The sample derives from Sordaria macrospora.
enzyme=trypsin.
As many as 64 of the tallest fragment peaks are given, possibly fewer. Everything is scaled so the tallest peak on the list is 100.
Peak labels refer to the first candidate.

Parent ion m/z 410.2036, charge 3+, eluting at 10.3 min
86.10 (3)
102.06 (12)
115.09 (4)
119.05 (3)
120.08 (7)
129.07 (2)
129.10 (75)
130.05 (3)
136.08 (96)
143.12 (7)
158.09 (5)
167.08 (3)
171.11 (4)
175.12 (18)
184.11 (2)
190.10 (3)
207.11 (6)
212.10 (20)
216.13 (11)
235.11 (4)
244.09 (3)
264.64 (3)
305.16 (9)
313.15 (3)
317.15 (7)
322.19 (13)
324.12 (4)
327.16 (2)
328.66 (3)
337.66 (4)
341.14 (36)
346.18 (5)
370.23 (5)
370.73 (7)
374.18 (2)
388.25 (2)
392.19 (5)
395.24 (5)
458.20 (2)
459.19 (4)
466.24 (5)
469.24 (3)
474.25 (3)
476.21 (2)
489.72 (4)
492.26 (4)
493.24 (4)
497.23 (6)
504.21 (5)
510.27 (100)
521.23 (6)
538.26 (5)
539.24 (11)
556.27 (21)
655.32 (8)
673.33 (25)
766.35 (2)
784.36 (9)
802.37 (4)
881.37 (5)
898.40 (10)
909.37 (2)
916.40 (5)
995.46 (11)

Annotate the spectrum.
ion	m/z
y1	175.12
y2	322.19
y4	510.27
y5	673.33
y6	802.37
b2	216.13
b5	556.27
y1-NH3	158.09
y2-NH3	305.16
y3-NH3	392.19
y4-H2O	492.26
y4-NH3	493.24
y5-H2O	655.32
y5-NH3²⁺	328.66
y6-H2O	784.36
y7-H2O	898.40
y8-H2O	995.46
b5-H2O	538.26
b5-NH3	539.24
int PN-CO	184.11
int SF-CO	207.11
int PN	212.10
int SF	235.11
int NE	244.09
int PNE	341.14
int KPNE	469.24
int PNEY	504.21
imm(E)	102.06
imm(F)	120.08
imm(Y)	136.08

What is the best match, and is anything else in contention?
SKPNEYTSFR
Confidence: 99%

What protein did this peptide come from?
Indoleamine 2,3-dioxygenase (SMACR_08377, A0A8S8ZL20), residues 254 to 263.

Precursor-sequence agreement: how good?
By calculation the m/z is 410.2034, which means an error of +0.5 ppm.